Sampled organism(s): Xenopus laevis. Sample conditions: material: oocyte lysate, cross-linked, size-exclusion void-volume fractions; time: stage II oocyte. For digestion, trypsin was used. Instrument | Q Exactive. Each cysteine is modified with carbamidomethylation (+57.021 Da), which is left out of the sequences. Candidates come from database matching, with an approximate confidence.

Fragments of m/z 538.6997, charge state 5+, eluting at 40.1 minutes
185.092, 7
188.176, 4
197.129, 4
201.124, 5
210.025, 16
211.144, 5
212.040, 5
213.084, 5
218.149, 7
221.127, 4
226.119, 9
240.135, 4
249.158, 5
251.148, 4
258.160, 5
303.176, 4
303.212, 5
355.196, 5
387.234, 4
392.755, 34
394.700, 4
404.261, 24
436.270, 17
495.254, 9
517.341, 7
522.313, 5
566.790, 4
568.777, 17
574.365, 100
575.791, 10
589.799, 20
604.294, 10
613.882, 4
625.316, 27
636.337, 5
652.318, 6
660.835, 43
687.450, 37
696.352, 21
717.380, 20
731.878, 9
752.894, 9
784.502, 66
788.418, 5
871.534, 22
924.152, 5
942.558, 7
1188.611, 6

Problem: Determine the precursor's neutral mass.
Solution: Using (m/z − 1.00728) × 5, the mass is 2688.462 Da.

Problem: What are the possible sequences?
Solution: LGVGSRLDQDHAALAAATASPLGITKR, very strong

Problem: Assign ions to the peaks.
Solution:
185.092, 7 [int. SP]
188.176, 4 [?]
197.129, 4 [?]
201.124, 5 [?]
210.025, 16 [?]
211.144, 5 [int. PL]
212.040, 5 [?]
213.084, 5 [?]
218.149, 7 [?]
221.127, 4 [?]
226.119, 9 [?]
240.135, 4 [?]
249.158, 5 [?]
251.148, 4 [?]
258.160, 5 [?]
303.176, 4 [?]
303.212, 5 [y2]
355.196, 5 [int. SPLG]
387.234, 4 [y3-NH3]
392.755, 34 [y7++]
394.700, 4 [?]
404.261, 24 [y3]
436.270, 17 [y8++]
495.254, 9 [?]
517.341, 7 [y4]
522.313, 5 [y10++]
566.790, 4 [?]
568.777, 17 [?]
574.365, 100 [y5]
575.791, 10 [?]
589.799, 20 [b11++]
604.294, 10 [?]
613.882, 4 [?]
625.316, 27 [b12++]
636.337, 5 [?]
652.318, 6 [b13-NH3++]
660.835, 43 [b13++]
687.450, 37 [y6]
696.352, 21 [?]
717.380, 20 [b14++]
731.878, 9 [?]
752.894, 9 [b15++]
784.502, 66 [y7]
788.418, 5 [b16++]
871.534, 22 [y8]
924.152, 5 [?]
942.558, 7 [?]
1188.611, 6 [?]